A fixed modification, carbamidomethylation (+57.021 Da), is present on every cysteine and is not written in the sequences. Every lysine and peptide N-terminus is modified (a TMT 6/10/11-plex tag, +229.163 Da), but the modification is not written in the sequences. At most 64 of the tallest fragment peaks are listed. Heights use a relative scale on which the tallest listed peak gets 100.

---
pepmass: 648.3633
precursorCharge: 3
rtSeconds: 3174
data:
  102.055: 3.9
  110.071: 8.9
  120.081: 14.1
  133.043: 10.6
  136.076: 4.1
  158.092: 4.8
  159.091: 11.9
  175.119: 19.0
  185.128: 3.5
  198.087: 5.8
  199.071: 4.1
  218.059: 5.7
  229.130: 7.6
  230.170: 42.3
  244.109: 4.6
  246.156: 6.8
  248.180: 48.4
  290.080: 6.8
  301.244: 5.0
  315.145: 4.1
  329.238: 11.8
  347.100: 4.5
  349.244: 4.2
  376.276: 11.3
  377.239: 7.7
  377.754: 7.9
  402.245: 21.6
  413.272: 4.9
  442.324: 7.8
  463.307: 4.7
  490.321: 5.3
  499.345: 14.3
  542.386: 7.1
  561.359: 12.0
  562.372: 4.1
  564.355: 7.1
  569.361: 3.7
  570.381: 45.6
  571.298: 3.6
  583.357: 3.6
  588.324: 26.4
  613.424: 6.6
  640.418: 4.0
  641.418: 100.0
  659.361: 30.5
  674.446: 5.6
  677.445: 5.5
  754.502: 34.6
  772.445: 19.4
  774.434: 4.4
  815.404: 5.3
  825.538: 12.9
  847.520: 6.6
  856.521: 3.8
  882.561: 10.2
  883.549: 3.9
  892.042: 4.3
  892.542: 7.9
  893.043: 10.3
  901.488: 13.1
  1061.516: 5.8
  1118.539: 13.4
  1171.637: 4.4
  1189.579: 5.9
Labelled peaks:
  641.418 b5
  570.381 b4
  230.170 cleaved tag
  754.502 b6
  659.361 y6
  588.324 y5
  402.245 y4
  772.445 y7
  175.119 y1
  499.345 b3
  1118.539 y10
  901.488 y8
  825.538 b7
  159.091 immonium W
  329.238 b1
  133.043 immonium C(cam)
  882.561 b8
  442.324 b2
  229.130 y2-17
  542.386 a4
  246.156 y2
  290.080 internal-CE
  613.424 a5
  1189.579 y11
  1061.516 y9
  218.059 internal-GC
  301.244 a1
  158.092 y1-17
  244.109 internal-WG
  347.100 internal-GCE
  1171.637 b10
  315.145 internal-AWG
  102.055 immonium E
  571.298 y5-17
  185.128 internal-AL
Peptide: VLGAALAGCELAWGVAR (prob. 0.99)
Theoretical neutral mass: 1942.0661 Da; Mass error: +1.0 ppm; Cleavages seen: 15 of 16; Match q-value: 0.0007; Source protein: Perilipin-1 (PLIN1, O60240); Species: Homo sapiens; Precursor neutral mass: 1942.068 Da; Stretches of unproven order: G14-V15

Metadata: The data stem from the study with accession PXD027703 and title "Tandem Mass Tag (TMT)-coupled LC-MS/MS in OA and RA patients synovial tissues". The analysed material came from Homo sapiens. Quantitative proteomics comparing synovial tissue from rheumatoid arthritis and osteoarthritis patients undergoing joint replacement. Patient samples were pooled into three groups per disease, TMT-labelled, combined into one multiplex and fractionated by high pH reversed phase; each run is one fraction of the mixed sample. Recorded for this sample: run type: fraction series; material: synovial tissue; mixed groups: rheumatoid arthritis pools and osteoarthritis pools; extract: high pH reversed-phase peptide fraction. Proteins were digested with trypsin. Instrument used: Q Exactive. Fragmentation used: HCD.